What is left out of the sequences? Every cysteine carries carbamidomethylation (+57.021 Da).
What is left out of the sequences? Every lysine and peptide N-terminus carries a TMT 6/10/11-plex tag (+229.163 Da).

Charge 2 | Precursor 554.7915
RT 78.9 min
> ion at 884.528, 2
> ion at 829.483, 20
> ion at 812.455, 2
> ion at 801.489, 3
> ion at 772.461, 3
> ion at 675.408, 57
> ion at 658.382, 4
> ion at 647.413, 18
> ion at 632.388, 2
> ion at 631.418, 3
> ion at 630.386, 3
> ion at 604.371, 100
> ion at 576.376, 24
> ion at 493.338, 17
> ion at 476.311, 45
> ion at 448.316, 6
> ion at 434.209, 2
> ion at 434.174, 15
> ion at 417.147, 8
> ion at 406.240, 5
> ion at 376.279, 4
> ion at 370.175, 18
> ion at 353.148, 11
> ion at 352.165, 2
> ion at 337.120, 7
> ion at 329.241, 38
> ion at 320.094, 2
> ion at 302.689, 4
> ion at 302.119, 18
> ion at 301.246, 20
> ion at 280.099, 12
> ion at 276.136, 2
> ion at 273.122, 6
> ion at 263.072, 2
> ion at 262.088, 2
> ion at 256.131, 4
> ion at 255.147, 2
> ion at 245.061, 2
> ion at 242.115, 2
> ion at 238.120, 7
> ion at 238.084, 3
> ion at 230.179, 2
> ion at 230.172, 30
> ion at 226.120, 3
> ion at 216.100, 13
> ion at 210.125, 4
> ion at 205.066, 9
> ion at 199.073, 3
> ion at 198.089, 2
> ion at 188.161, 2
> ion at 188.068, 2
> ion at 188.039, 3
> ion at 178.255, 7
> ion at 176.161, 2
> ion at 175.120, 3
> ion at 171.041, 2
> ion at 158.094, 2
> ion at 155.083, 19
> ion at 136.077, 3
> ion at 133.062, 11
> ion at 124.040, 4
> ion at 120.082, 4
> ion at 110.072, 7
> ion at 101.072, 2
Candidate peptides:
#1 VFQAPGM[Oxidation]N | 0.99
Theoretical neutral mass: 1107.5586 Da
Precursor error: +8.9 ppm
Intensity explained: 81%
Backbone bonds with an ion: 7 of 7
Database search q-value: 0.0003
Species: Desulfitobacterium hafniense
Precursor neutral mass: 1107.568 Da
Residues whose order the peaks leave open: none
Peak assignments:
ion	m/z
immonium Q	101.072
immonium F	120.082
y1+	133.062
int. PG	155.083
int. GM[Oxidation]	205.066
y2-CH4SO+	216.100
int. APG	226.120
tag ion	230.172
y2-H2O+	262.088
y2-NH3+	263.072
y3-CH4SO+	273.122
int. FQ	276.136
y2+	280.099
a1+	301.246
int. PGM[Oxidation]	302.119
y3-NH3+	320.094
b1+	329.241
y3+	337.120
y4-CH4SO+	370.175
y4-NH3+	417.147
y4+	434.174
a2+	448.316
b2+	476.311
a3+	576.376
b3+	604.371
a4+	647.413
b4-NH3+	658.382
b4+	675.408
b5+	772.461
a6+	801.489
b6-NH3+	812.455
b6+	829.483

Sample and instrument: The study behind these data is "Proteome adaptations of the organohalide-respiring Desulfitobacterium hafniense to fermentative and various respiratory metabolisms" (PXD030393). Taxon: Desulfitobacterium hafniense DCB-2. Experimental condition: strain: DCB-2; material: cells; extract: OFF-Gel peptide fraction; fraction: 04. For digestion, trypsin was used. Instrument = Orbitrap Fusion Lumos; fragmentation = HCD.